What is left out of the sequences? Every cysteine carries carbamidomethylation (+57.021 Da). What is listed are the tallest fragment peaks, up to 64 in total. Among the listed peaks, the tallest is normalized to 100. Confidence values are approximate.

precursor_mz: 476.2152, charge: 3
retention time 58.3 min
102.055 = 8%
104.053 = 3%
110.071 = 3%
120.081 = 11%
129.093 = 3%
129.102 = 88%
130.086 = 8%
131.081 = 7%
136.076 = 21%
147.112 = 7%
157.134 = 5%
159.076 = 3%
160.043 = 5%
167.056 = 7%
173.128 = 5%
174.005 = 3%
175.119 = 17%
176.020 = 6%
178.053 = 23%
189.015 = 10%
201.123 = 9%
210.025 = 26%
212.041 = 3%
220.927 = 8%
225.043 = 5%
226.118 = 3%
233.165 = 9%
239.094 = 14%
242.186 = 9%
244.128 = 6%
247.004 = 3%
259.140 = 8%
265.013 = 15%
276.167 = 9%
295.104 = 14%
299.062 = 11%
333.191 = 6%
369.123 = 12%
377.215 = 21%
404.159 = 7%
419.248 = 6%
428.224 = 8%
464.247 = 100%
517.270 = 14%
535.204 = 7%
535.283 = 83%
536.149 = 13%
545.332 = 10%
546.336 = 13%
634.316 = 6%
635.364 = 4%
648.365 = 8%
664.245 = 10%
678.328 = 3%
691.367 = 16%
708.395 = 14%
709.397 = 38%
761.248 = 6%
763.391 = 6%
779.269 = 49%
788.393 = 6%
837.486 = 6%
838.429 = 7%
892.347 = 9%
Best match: DKCMEDLASTTR
Probability correct: 99%
PTMs: only the fixed ones; Molecular formula: C55H95N17O23S2; Mass error: +0.7 ppm; Neutral mass: 1425.624 Da
Fragment matches: imm E 102.055, imm M 104.053, internal-AS-CO 131.081, internal-AS 159.076, y1 175.119, b2-H2O 226.118, b2 244.128, y2-NH3 259.140, y2 276.167, y3 377.215, b3 404.159, y4 464.247, y5-H2O 517.270, b4 535.204, y5 535.283, internal-CMED 536.149, y6 648.365, b5 664.245, b6-H2O 761.248, y7 763.391, b6 779.269, b7 892.347

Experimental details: The sample was obtained from Arabidopsis thaliana. Flower buds lysed in Tris/NaCl/Triton buffer; anti-GFP (or anti-HA control) magnetic microbead IP on MACS columns; on-bead elution, trypsin digestion; nanoLC-MS/MS on EASY-nLC 1000 with Q Exactive Plus. The sample: strain: Col-0; material: flower buds. The proteins were cleaved with trypsin.